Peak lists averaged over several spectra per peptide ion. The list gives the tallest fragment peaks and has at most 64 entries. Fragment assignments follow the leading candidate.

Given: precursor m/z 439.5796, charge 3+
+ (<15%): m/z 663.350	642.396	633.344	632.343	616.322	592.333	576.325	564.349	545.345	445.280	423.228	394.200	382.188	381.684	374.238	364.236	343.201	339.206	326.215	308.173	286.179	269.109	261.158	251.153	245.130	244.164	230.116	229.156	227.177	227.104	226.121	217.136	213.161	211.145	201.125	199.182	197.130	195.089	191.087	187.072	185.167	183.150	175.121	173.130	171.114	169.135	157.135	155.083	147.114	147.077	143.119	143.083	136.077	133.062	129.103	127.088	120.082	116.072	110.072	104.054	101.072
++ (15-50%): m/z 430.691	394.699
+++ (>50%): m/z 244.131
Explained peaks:
104.054  imm. M
129.103  y_1-18
147.114  y_1
199.182  a_2
227.177  b_2
244.131  y_2-17
245.130  y_2-17 iso1
261.158  y_2
445.280  y_4
576.325  y_5
663.350  y_6
Peptide: LLDAAGLSMALNK
Probability correct: 99%
Mods: none | Elemental formula: C57H101N15O18S | Theoretical neutral mass: 1315.7170 Da | Share of listed intensity explained: 34% | Species: Escherichia coli | Residues the ladder does not order: D3-L7, A10-L11

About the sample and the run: The sample originates from Escherichia coli. Fragmentation = HCD.